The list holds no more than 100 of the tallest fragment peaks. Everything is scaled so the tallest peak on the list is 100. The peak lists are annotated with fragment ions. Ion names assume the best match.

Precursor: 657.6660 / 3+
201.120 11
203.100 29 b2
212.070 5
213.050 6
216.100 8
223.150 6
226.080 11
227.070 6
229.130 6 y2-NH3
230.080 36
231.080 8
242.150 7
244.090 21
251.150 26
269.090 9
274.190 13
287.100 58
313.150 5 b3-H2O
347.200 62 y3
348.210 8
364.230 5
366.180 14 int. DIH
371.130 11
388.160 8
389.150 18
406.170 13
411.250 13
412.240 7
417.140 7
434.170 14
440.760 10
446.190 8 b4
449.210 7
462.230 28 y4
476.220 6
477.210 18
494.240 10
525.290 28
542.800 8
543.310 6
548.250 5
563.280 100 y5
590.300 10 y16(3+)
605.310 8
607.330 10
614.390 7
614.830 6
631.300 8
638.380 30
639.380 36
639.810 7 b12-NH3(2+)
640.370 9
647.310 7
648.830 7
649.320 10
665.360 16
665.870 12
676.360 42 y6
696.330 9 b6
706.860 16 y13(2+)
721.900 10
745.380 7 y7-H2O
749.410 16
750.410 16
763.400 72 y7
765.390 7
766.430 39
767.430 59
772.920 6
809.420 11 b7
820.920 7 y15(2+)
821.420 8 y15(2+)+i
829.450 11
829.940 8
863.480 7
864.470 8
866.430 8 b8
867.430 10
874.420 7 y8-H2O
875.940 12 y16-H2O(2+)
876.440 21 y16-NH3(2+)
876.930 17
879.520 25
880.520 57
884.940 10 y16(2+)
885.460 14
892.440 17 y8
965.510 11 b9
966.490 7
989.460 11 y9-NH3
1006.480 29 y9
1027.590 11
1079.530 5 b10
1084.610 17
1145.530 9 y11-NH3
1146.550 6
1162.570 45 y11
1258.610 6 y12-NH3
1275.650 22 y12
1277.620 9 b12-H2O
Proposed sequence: TTQDIHLGVNESLTDTAR, probability 0.99
PTMs: none; Precursor error: +2.9 ppm; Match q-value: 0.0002; From protein: Ornithine transcarbamylase, mitochondrial (Otc, P00481); Position in protein: 112-129

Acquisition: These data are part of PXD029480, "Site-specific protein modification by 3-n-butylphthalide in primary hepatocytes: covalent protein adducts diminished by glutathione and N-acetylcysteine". The sample comes from Rattus norvegicus. Digestion enzyme: trypsin. Measurements were performed with Q Exactive HF-X as the instrument.